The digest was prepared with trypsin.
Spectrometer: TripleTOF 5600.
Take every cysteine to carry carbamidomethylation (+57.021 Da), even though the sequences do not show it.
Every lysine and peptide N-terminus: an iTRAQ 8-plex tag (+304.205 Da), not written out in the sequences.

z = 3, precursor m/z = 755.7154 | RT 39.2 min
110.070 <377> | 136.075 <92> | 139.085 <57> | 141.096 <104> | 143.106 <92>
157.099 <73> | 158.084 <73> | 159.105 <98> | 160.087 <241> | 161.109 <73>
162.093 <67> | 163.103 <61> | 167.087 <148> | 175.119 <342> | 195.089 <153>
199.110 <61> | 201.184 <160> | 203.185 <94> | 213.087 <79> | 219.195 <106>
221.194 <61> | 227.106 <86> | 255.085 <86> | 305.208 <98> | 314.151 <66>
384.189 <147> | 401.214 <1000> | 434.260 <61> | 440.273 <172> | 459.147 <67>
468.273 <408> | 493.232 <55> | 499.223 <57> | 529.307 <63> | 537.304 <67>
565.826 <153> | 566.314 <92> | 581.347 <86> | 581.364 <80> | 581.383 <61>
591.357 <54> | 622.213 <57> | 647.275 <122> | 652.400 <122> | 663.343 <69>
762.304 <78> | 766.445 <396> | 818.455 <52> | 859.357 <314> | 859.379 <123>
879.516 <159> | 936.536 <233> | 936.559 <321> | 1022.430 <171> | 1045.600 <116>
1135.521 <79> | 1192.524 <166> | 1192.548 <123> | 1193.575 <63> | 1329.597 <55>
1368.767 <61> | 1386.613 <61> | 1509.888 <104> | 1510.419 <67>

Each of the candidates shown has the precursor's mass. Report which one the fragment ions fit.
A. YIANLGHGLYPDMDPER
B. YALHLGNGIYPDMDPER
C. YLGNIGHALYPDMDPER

Pick A, YIANLGHGLYPDMDPER.

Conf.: 99%
Peak assignments: 175.119 (y1), 401.214 (y3), 647.275 (y5), 762.304 (y6), 859.357 (y7), 1022.430 (y8), 1135.521 (y9), 1192.524 (y10), 1329.597 (y11), 1386.613 (y12), 468.273 (b1), 581.364 (b2), 652.400 (b3), 766.445 (b4), 879.516 (b5), 936.536 (b6), 537.304 (b7++), 565.826 (b8++), 384.189 (y3-NH3), 499.223 (y4-NH3), 440.273 (a1), 195.089 (internal-GH), 213.087 (internal-PD), 110.070 (imm(H)), 136.075 (imm(Y))